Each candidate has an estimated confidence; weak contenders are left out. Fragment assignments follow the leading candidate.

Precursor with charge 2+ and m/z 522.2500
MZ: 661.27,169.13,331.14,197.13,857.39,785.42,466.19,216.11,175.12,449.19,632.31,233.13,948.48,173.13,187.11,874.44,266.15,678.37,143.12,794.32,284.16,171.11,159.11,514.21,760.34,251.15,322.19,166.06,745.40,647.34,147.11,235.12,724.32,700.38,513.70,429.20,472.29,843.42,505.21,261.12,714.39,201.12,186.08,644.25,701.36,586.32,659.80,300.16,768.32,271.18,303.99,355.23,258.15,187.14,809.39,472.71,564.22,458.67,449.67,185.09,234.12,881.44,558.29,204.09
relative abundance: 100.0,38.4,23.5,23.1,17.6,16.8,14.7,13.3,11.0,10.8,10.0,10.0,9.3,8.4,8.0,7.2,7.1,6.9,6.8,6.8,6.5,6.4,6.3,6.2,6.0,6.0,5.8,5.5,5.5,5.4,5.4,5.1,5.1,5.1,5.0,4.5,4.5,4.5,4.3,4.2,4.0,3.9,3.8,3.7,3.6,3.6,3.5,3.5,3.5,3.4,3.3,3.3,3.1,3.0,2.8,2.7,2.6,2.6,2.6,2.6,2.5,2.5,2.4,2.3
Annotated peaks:
175.12  y1 +R
449.19  y3 +NC[Carbamidomethyl]
564.22  y4 +D
661.27  y5 +P
331.14  y5 2+
760.34  y6 +V
857.39  y7 +P
429.20  y7 2+
472.71  y8 2+ +S
187.11  b2 +VS
284.16  b3 +P
644.25  y5-NH3
266.15  b3-H2O
159.11  a2
Sequence: VSPVPDNC[Carbamidomethyl]R
Conf.: confident
Mods: carbamidomethylation on C8
Molecular formula: C42H70N14O15S
Calculated monoisotopic mass: 1042.4866 Da
Cleavages seen: 7 of 8
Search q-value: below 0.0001
From protein: Diphthine--ammonia ligase (DPH6, Q2HJF5)
Position in protein: 251-259

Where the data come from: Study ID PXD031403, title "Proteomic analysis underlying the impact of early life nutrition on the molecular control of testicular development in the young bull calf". Sample: Bos taurus. Testis tissue homogenized, digested with PreOmics iST kit; label-free DDA on Q Exactive HF-X with M-Class UPLC, C18 column, 85 min gradient. The sample: material: testes parenchyma. Digested with trypsin. The data were collected using HCD fragmentation.